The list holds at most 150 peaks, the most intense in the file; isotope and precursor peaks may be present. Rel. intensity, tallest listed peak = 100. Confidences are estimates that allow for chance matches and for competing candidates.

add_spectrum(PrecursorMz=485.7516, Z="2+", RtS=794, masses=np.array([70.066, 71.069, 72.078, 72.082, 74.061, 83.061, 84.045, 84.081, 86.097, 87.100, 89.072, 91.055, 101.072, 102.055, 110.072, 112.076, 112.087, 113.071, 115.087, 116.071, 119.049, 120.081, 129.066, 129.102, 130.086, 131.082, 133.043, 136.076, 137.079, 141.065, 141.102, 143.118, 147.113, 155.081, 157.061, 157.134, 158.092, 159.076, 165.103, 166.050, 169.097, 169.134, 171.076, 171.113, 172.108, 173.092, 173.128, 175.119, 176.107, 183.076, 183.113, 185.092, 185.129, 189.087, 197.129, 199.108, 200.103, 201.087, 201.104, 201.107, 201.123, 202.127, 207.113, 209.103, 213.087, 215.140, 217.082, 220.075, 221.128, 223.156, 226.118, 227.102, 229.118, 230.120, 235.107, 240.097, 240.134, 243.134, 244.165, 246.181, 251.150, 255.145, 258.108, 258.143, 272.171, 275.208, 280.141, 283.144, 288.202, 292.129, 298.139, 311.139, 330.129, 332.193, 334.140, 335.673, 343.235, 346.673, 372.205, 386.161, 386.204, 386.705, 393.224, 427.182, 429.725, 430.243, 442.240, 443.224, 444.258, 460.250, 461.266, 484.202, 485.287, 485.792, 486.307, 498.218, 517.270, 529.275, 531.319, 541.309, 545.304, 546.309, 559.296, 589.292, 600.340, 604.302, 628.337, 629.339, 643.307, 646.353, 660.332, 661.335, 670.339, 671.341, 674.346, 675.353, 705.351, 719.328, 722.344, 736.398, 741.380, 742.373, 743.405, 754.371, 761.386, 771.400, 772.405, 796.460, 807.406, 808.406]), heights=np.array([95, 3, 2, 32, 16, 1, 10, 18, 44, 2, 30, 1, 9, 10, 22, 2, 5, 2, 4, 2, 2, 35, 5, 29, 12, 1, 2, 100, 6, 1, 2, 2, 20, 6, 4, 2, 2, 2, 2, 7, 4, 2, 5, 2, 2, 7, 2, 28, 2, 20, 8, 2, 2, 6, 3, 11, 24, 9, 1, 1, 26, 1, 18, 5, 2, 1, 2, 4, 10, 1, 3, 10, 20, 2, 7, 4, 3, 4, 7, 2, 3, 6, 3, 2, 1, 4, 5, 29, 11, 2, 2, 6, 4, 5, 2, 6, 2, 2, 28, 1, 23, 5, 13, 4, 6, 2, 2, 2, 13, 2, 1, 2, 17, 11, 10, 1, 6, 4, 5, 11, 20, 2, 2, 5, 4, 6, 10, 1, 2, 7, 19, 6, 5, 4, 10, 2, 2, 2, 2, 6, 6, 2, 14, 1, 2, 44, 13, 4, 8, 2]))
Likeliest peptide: AQPEGAEIR [firm, 98%]
Mods: none
Monoisotopic mass: 969.4880 Da
Error: +0.7 ppm
Protein: PEGA domain-containing protein (MXAN_4589, Q1D3L6)
Peak identities:
175.119  y1
288.202  y2
545.304  y5
674.346  y6
771.400  y7
386.204  y7++
200.103  b2
158.092  y1-NH3
754.371  y7-NH3
183.076  b2-NH3
172.108  a2
240.097  int EGA-H2O
258.108  int EGA
484.202  int PEGAE
70.066  Imm-P
84.045  Imm-E-H2O
86.097  Imm-L/I
101.072  Imm-Q
102.055  Imm-E
112.087  Imm-R-NH3
71.069  Imm-P isotope
87.100  Imm-L/I isotope
201.104  b2 isotope
201.107  b2 isotope
386.705  y7++ isotope
546.309  y5 isotope
675.353  y6 isotope
772.405  y7 isotope

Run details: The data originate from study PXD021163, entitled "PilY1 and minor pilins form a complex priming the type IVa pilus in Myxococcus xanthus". The sample derives from Myxococcus xanthus DK 1622. The sample: strain: DK1622 derivative. Proteins were proteolysed with trypsin. The instrument in this experiment was Q Exactive.